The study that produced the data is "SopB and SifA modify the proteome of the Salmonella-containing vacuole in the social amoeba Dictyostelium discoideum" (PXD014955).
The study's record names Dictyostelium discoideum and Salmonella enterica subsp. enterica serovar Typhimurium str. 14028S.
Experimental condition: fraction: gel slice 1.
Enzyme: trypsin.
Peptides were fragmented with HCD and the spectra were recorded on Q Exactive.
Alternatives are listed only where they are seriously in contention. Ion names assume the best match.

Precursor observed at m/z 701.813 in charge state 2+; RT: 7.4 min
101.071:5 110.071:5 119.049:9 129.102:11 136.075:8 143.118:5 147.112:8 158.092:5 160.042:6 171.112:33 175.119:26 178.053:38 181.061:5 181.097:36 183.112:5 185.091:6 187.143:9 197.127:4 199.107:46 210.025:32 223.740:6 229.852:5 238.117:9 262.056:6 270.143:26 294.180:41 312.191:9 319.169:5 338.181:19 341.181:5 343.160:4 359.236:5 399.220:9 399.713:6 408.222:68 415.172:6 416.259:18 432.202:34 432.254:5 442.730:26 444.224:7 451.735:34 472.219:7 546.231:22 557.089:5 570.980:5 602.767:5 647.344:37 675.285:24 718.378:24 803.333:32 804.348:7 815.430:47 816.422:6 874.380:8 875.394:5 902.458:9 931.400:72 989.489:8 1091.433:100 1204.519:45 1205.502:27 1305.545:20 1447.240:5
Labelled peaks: 175.119 is y1 +R; 432.202 is y3 +PC(cam); 675.285 is y5 +EN; 803.333 is y6 +Q; 874.380 is y7 +A; 931.400 is y8 +G; 1091.433 is y9 +C(cam); 1204.519 is y10 +L; 602.767 is y10^2+; 1305.545 is y11 +T; 199.107 is b2 +PT; 312.191 is b3 +L; 472.219 is b4 +C(cam); 158.092 is y1-NH3; 415.172 is y3-NH3; 181.097 is b2-H2O; 294.180 is b3-H2O; 171.112 is a2; 444.224 is a4; 101.071 is imm Q
Sequence: PTLC(cam)GAQENPC(cam)R
Estimated confidence: very strong
Alternative assignments: none found
Modified residues: carbamidomethylation on C4 and carbamidomethylation on C11 | Theoretical neutral mass: 1401.6129 Da | Matched intensity: 48% | Cleavages seen: 9 of 11 | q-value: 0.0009 | Neutral mass: 1401.611 Da | Termini: one end was not made by the enzyme | Order taken from the database: E8-N9, P10-C11